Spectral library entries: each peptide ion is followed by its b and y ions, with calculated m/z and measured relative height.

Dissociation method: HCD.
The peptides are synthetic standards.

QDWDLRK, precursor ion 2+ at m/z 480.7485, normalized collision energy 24
147.113 (15) <y_1>
244.093 (48) <b_2>
266.166 (2) <y_4^2>
303.214 (17) <y_2>
359.206 (60) <y_5^2>
407.696 (49) <b_6^2>
416.298 (100) <y_3>
416.719 (15) <y_6^2>
430.172 (7) <b_3>
531.325 (53) <y_4>
545.199 (9) <b_4>
658.283 (1) <b_5>
717.404 (76) <y_5>
814.384 (8) <b_6>
832.431 (22) <y_6>

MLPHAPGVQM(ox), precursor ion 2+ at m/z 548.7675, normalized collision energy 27
166.053 (100) <y_1>
245.132 (31) <b_2>
294.112 (34) <y_2>
342.185 (1) <b_3>
393.180 (3) <y_3>
402.215 (3) <b_8^2>
426.705 (26) <y_8^2>
450.202 (2) <y_4>
466.245 (11) <b_9^2>
479.243 (9) <b_4>
483.247 (6) <y_9^2>
547.254 (41) <y_5>
550.281 (58) <b_5>
618.292 (10) <y_6>
647.333 (2) <b_6>
704.355 (10) <b_7>
755.350 (3) <y_7>
803.423 (69) <b_8>
852.403 (84) <y_8>
931.482 (59) <b_9>
965.487 (4) <y_9>

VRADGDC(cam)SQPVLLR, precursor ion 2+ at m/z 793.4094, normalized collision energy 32
175.119 (77) <y_1>
256.177 (9) <b_2>
401.287 (9) <y_3>
442.241 (100) <b_4>
597.408 (29) <y_5>
614.289 (93) <b_6>
725.467 (9) <y_6>
972.530 (89) <y_8>
989.411 (48) <b_9>
1144.578 (81) <y_10>
1185.532 (14) <b_11>
1330.642 (31) <y_12>
1411.700 (25) <b_13>

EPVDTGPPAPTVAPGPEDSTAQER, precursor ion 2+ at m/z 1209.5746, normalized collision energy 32
175.119 (5) <y_1>
227.103 (2) <b_2>
304.162 (3) <y_2>
326.171 (1) <b_3>
432.220 (4) <y_3>
441.198 (2) <b_4>
503.257 (5) <y_4>
542.246 (3) <b_5>
599.267 (4) <b_6>
604.305 (3) <y_5>
629.289 (1) <y_12^2>
691.337 (31) <y_6>
696.320 (2) <b_7>
777.873 (4) <y_15^2>
793.373 (1) <b_8>
806.364 (5) <y_7>
861.918 (2) <y_17^2>
864.410 (10) <b_9>
910.445 (67) <y_18^2>
935.406 (1) <y_8>
938.955 (5) <y_19^2>
1032.459 (7) <y_9>
1062.510 (1) <b_11>
1089.481 (12) <y_10>
1161.579 (1) <b_12>
1186.533 (100) <y_11>
1232.616 (2) <b_13>
1257.571 (36) <y_12>
1356.639 (8) <y_13>
1457.687 (3) <y_14>
1554.740 (55) <y_15>
1625.777 (4) <y_16>
1722.829 (12) <y_17>
1819.882 (6) <y_18>
1876.904 (4) <y_19>

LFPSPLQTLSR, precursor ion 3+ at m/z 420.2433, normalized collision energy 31
175.119 (30) <y_1>
261.160 (30) <b_2>
262.151 (13) <y_2>
358.213 (10) <b_3>
375.235 (30) <y_3>
407.743 (19) <y_7^2>
445.245 (12) <b_4>
476.283 (100) <y_4>
542.297 (18) <b_5>
604.341 (56) <y_5>
717.425 (17) <y_6>
814.478 (36) <y_7>
884.488 (18) <b_8>
901.510 (12) <y_8>

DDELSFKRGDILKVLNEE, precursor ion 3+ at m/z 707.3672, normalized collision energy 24
148.060 (21) <y_1>
231.061 (23) <b_2>
277.103 (12) <y_2>
360.104 (50) <b_3>
391.146 (13) <y_3>
473.188 (13) <b_4>
496.246 (9) <b_8^2>
524.757 (3) <b_9^2>
560.220 (5) <b_5>
582.270 (65) <b_10^2>
603.298 (5) <y_5>
638.812 (13) <b_11^2>
643.359 (26) <y_11^2>
695.354 (27) <b_12^2>
731.393 (8) <y_6>
759.402 (14) <b_13^2>
780.941 (29) <y_13^2>
808.936 (21) <b_14^2>
824.457 (100) <y_14^2>
844.477 (7) <y_7>
865.478 (38) <b_15^2>
880.999 (46) <y_15^2>
922.499 (33) <b_16^2>
945.520 (18) <y_16^2>
957.562 (13) <y_8>
987.021 (30) <b_17^2>
1003.034 (4) <y_17^2>
1048.506 (2) <b_9>
1129.610 (3) <y_10>

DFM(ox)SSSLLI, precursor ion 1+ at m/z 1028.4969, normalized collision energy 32
245.186 (9) <y_2>
263.103 (15) <b_2>
410.138 (100) <b_3>
497.170 (49) <b_4>
584.202 (11) <b_5>
671.234 (9) <b_6>
784.318 (12) <b_7>
897.402 (3) <b_8>

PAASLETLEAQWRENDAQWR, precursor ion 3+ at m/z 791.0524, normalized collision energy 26
169.097 (49) <b_2>
175.119 (4) <y_1>
240.134 (41) <b_3>
327.166 (19) <b_4>
440.250 (11) <b_5>
537.757 (3) <y_8^2>
560.294 (20) <y_4>
569.293 (13) <b_6>
630.797 (4) <y_9^2>
670.341 (5) <b_7>
694.826 (5) <y_10^2>
730.345 (16) <y_11^2>
783.425 (4) <b_8>
791.897 (69) <b_14^2>
794.866 (24) <y_12^2>
851.408 (21) <y_13^2>
901.932 (54) <y_14^2>
906.432 (6) <b_16^2>
912.467 (3) <b_9>
918.406 (2) <y_7>
966.453 (83) <y_15^2>
983.504 (2) <b_10>
1022.995 (38) <y_16^2>
1066.511 (64) <y_17^2>
1102.030 (100) <y_18^2>
1137.549 (43) <y_19^2>

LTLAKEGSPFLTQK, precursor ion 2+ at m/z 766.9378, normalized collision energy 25
147.113 (18) <y_1>
215.139 (26) <b_2>
275.171 (25) <y_2>
328.223 (29) <b_3>
376.219 (57) <y_3>
399.260 (53) <b_4>
489.303 (15) <y_4>
522.790 (3) <b_10^2>
527.355 (20) <b_5>
567.811 (34) <y_10^2>
579.332 (4) <b_11^2>
603.330 (57) <y_11^2>
629.856 (3) <b_12^2>
636.372 (3) <y_5>
656.398 (52) <b_6>
659.872 (87) <y_12^2>
693.885 (4) <b_13^2>
710.396 (41) <y_13^2>
713.419 (14) <b_7>
733.424 (50) <y_6>
800.451 (32) <b_8>
820.456 (19) <y_7>
877.478 (79) <y_8>
897.504 (2) <b_9>
1006.520 (100) <y_9>
1044.572 (14) <b_10>
1134.615 (55) <y_10>
1157.656 (19) <b_11>
1205.652 (29) <y_11>
1258.704 (16) <b_12>
1318.737 (10) <y_12>
1386.763 (9) <b_13>

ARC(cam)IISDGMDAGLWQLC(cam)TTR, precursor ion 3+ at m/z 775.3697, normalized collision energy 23
175.119 (6) <y_1>
276.167 (6) <y_2>
377.214 (11) <y_3>
482.737 (39) <y_7^2>
537.245 (51) <y_4>
560.250 (19) <b_10^2>
595.768 (7) <b_11^2>
624.279 (26) <b_12^2>
650.329 (54) <y_5>
660.822 (8) <y_11^2>
680.821 (27) <b_13^2>
773.861 (10) <b_14^2>
778.388 (60) <y_6>
837.890 (27) <b_15^2>
894.432 (7) <b_16^2>
964.467 (100) <y_7>
1134.572 (20) <y_9>
1190.529 (7) <b_11>
1247.551 (20) <b_12>
1360.635 (25) <b_13>

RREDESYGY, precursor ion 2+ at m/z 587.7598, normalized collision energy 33
182.081 (31) <y_1>
239.103 (43) <y_2>
279.143 (100) <b_4^2>
313.210 (12) <b_2>
343.664 (31) <b_5^2>
387.180 (24) <b_6^2>
402.166 (10) <y_3>
442.252 (3) <b_3>
468.712 (23) <b_7^2>
489.198 (2) <y_4>
497.223 (29) <b_8^2>
557.279 (20) <b_4>
618.241 (3) <y_5>
686.322 (2) <b_5>
773.354 (2) <b_6>
936.417 (1) <b_7>
993.438 (2) <b_8>
1018.411 (1) <y_8>

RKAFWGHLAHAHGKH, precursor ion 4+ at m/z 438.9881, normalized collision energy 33
156.077 (100) <y_1>
178.624 (1) <b_3^2>
239.630 (12) <y_4^2>
252.158 (3) <b_4^2>
275.148 (8) <y_5^2>
284.172 (2) <y_2>
285.203 (3) <b_2>
336.514 (7) <y_9^3>
341.193 (16) <y_3>
343.678 (8) <y_6^2>
345.198 (4) <b_5^2>
355.521 (4) <y_10^3>
356.240 (5) <b_3>
373.708 (5) <b_6^2>
379.196 (8) <y_7^2>
402.221 (6) <b_10^3>
435.738 (12) <y_8^2>
442.238 (35) <b_7^2>
478.252 (14) <y_4>
490.594 (2) <b_13^3>
498.780 (14) <b_8^2>
503.309 (12) <b_4>
504.268 (6) <y_9^2>
532.779 (17) <y_10^2>
533.292 (24) <b_14^3>
534.299 (19) <b_9^2>
549.289 (9) <y_5>
602.828 (12) <b_10^2>
625.818 (4) <y_11^2>
638.346 (9) <b_11^2>
686.348 (5) <y_6>
689.388 (4) <b_5>
706.876 (2) <b_12^2>
735.387 (2) <b_13^2>
746.410 (10) <b_6>
757.385 (6) <y_7>
870.469 (3) <y_8>
883.469 (3) <b_7>
996.553 (2) <b_8>
1067.590 (6) <b_9>

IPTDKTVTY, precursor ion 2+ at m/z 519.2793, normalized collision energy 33
182.081 (31) <y_1>
211.144 (7) <b_2>
283.129 (25) <y_2>
312.192 (1) <b_3>
363.687 (3) <y_6^2>
427.219 (1) <b_4>
462.737 (100) <y_8^2>
483.245 (1) <y_4>
611.340 (4) <y_5>
656.361 (2) <b_6>
726.367 (15) <y_6>
755.430 (3) <b_7>
827.415 (27) <y_7>
856.477 (2) <b_8>
924.467 (19) <y_8>